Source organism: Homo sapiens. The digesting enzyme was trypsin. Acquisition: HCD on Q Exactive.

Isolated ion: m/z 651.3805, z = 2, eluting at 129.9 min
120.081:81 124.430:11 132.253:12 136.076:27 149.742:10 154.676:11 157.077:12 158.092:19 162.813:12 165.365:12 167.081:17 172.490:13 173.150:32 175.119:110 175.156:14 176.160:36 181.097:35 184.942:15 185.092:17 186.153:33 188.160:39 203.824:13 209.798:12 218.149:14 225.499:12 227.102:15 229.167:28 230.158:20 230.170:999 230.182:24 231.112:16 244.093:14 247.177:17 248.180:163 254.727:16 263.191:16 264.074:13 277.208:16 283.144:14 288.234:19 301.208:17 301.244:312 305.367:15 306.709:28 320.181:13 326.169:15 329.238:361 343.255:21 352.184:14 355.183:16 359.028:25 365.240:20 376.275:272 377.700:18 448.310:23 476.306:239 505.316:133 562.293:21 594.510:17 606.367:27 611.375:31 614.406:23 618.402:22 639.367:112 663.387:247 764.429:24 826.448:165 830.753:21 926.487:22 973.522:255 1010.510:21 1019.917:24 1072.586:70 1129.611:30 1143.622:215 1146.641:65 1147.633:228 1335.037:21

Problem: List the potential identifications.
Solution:
- (tmt)-VFYGTEK(tmt) (99%)

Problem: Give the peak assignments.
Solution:
230.170	tag ion
329.238	b1
301.244	a1
376.275	y1
973.522	y6
663.387	y4
476.306	b2
826.448	y5
505.316	y2
639.367	b3
120.081	immonium F
611.375	a3
136.076	immonium Y
606.367	y3
448.310	a2
926.487	b6